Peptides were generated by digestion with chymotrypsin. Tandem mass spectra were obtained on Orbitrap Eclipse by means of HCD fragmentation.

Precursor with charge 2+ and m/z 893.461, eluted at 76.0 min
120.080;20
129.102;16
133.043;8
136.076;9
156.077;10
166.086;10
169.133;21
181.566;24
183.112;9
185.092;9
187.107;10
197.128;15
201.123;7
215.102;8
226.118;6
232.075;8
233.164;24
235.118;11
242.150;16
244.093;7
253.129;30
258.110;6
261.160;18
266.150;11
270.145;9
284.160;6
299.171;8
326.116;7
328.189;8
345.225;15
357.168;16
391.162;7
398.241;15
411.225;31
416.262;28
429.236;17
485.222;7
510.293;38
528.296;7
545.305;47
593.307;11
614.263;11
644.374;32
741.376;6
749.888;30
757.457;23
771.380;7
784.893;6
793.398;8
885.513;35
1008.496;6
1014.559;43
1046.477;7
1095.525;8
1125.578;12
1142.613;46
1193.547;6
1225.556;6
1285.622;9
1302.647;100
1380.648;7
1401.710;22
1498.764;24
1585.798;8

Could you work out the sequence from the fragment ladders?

The 2+ precursor at m/z 893.461 corresponds to a neutral mass of 1784.907 Da.

For the y series, read from the C-terminus and start from water plus a proton (19.018):
y? 345.225: +326.207 = a gap, left open
y? 416.262: +71.037 = A
y? 545.305: +129.043 = E
y? 644.374: +99.069 = V
y? 757.457: +113.083 = L/I
y? 885.513: +128.056 = Q
y? 1014.559: +129.046 = E
y? 1142.613: +128.054 = Q
y? 1302.647: +160.034 = C(+57.02)
y? 1401.710: +99.063 = V
y? 1498.764: +97.054 = P
y? 1585.798: +87.034 = S
Step from the final y ion to the whole peptide (MH+): 200.12 = a gap (could be L/I + S, or T + V, in either order)

That gives [200.12 Da]SPVC(+57.02)QEQLVEA[326.207 Da]; these steps do not settle the rest. Each L may be isoleucine.

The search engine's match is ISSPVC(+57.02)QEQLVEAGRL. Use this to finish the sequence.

200.12 = IS (calculated 200.116)
326.207 = GRL (calculated 326.207)
Total: 1784.909 Da calculated, 1784.907 Da from the precursor.

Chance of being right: 99%
Explained peaks: 345.225 -> y3 +GRL, 416.262 -> y4 +A, 545.305 -> y5 +E, 644.374 -> y6 +V, 757.457 -> y7 +L, 885.513 -> y8 +Q, 1014.559 -> y9 +E, 1142.613 -> y10 +Q, 1302.647 -> y11 +C(+57.02), 1401.710 -> y12 +V, 1498.764 -> y13 +P, 749.888 -> y13++, 1585.798 -> y14 +S, 793.398 -> y14++, 201.123 -> b2 +IS, 1285.622 -> y11-NH3, 741.376 -> y13-NH3++, 784.893 -> y14-NH3++, 183.112 -> b2-H2O, 270.145 -> b3-H2O, 169.133 -> int PV-CO, 185.092 -> int SP, 197.128 -> int PV, 242.150 -> int QL, 258.110 -> int QE, 266.150 -> int SPV-H2O, 284.160 -> int SPV, 614.263 -> int PVC(+57.02)QE, 133.043 -> imm. C(cam)